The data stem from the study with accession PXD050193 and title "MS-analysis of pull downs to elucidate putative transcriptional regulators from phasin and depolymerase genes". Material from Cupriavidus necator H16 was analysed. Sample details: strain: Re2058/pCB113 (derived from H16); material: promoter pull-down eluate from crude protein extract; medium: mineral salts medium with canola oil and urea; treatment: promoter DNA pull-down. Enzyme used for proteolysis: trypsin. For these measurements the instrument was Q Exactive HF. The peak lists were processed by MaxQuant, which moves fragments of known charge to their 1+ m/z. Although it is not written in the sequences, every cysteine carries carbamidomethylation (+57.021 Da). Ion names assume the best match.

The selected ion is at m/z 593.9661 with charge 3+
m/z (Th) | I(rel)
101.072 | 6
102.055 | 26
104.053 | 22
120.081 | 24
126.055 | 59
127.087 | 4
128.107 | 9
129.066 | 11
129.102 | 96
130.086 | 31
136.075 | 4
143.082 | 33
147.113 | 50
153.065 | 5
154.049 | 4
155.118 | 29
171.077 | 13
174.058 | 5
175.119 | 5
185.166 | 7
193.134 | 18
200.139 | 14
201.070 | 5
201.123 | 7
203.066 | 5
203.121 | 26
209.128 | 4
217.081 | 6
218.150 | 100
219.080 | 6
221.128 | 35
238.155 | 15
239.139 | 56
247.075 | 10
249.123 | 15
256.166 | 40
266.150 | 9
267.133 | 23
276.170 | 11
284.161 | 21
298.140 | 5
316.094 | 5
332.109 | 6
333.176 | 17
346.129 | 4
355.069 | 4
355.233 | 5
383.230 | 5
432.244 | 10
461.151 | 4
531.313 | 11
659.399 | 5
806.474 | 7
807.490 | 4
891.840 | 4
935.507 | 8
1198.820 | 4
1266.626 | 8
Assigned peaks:
y1 +K	147.113
y2 +A	218.150
y3 +D	333.176
y4 +V	432.244
y5 +V	531.313
y6 +K	659.399
y7 +F	806.474
y8 +E	935.507
y11 +DSE	1266.626
b1 +(ac)-Q	171.077
b2 +L	284.161
b3 +V	383.230
y1-H2O	129.102
y1-NH3	130.086
y2-H2O	200.139
y2-NH3	201.123
b2-H2O	266.150
b2-NH3	267.133
a1	143.082
a2	256.166
a3	355.233
internal-DS	203.066
internal-SE	217.081
internal-MD-CO	219.080
internal-MD	247.075
internal-FK	276.170
internal-DSE	332.109
internal-DSEE	461.151
immonium Q	101.072
immonium E	102.055
immonium M	104.053
immonium F	120.081
Top hit: (ac)-QLVMDSEEFKVVDAK
How sure: 80%
Other candidates: other (20%)